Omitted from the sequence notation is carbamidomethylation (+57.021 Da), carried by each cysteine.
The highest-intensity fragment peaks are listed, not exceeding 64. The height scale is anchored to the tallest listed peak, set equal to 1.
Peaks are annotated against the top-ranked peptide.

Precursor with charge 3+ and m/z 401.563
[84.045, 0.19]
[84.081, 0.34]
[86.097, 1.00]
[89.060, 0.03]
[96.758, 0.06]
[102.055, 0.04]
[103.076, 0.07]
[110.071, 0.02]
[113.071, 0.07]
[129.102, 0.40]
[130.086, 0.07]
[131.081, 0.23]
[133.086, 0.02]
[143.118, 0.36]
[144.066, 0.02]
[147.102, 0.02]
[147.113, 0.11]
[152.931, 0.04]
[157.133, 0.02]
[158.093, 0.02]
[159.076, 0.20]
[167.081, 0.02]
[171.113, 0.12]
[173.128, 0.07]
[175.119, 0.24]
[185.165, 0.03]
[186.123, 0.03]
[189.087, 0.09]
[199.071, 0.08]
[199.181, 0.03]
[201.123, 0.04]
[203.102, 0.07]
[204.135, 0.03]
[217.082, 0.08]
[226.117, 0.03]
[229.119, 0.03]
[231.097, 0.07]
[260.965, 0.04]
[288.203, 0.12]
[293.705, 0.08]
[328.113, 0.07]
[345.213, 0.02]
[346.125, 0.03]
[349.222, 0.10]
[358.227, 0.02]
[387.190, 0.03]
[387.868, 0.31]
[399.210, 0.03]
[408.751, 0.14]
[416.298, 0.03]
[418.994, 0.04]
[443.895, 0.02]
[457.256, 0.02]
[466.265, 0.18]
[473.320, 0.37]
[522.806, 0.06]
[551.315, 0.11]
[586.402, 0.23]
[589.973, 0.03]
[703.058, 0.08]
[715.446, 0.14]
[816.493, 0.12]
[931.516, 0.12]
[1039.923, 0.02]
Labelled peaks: 84.045 immonium E-H2O; 84.081 immonium K-NH3; 86.097 immonium L/I; 102.055 immonium E; 131.081 a2; 143.118 int(GL-CO); 158.093 y1-NH3; 159.076 b2; 171.113 int(GL); 175.119 y1; 186.123 int(GK); 189.087 int(DT-CO); 199.071 int(DT-H2O); 201.123 int(LD-CO); 203.102 int(TE-CO); 217.082 int(DT); 229.119 int(LD); 231.097 int(TE); 288.203 y2; 293.705 y5^2; 328.113 int(DTE-H2O); 346.125 int(DTE); 349.222 y6-H2O^2; 358.227 y6^2; 387.190 b4; 408.751 y7^2; 416.298 y3; 457.256 y8-H2O^2; 466.265 y8^2; 473.320 y4; 522.806 y9^2; 551.315 y10^2; 586.402 y5; 715.446 y6; 816.493 y7; 931.516 y8
Assignment: TGLDTEIGKIR [firm, 99%]
Mods: none | Chemical formula: C51H91N15O18 | Bond coverage: 10 of 10 | Precursor neutral mass: 1201.667 Da | Residues the ladder does not order: none

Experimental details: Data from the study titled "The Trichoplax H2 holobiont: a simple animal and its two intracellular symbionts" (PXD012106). In terms of species, the sample is from Trichoplax sp. H2. The sample: material: whole animals. Digestion of the proteins employed trypsin. Note that the data were acquired on Q Exactive with HCD fragmentation.